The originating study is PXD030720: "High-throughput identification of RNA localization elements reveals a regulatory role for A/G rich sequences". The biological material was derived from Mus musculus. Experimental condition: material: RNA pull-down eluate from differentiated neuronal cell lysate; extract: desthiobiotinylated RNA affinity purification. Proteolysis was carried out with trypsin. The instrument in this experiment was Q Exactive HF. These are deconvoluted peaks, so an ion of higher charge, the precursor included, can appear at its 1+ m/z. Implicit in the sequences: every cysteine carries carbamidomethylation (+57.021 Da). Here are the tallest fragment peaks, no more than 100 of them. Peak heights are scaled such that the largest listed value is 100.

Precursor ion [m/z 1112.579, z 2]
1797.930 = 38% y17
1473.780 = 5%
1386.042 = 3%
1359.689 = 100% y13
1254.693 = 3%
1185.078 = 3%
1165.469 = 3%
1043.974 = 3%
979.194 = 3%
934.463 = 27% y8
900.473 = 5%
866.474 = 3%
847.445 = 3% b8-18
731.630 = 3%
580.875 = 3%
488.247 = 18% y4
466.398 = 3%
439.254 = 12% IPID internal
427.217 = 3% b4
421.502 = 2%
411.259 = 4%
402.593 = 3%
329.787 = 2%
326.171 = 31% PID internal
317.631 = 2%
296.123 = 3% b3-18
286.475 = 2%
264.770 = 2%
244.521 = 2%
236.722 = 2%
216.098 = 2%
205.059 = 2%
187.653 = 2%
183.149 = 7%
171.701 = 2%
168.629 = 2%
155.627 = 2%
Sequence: ESPIPIDIPSAAVPSYVPESR [weak]
Precursor neutral mass: 2223.143 Da